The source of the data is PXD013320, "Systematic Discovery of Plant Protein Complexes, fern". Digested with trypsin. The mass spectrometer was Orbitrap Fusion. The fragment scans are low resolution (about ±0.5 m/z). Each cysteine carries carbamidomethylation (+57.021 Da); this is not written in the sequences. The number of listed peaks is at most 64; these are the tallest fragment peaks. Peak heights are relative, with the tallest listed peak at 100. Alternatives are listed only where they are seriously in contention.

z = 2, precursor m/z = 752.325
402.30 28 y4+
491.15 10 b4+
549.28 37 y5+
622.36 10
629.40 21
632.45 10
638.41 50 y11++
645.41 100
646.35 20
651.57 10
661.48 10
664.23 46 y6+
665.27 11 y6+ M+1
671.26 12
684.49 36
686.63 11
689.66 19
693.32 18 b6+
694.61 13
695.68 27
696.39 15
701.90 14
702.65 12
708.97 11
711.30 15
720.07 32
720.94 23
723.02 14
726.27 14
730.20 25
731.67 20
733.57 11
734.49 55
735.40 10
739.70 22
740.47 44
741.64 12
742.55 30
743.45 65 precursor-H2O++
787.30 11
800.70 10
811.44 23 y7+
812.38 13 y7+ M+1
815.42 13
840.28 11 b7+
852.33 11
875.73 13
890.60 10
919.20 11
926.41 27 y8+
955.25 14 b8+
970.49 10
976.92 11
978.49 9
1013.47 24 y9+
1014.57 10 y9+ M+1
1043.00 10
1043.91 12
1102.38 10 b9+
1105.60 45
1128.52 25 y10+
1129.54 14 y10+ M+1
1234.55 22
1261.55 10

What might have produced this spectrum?
  LDM(+15.99)DSDFDFGAVR	99%

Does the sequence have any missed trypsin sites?
No, none.

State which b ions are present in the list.
b4, b6, b7, b8 and b9.

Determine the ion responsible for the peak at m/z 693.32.
m/z 693.32 is identified as b6+, representing the first 6 residues (LDMDSD), charge 1+.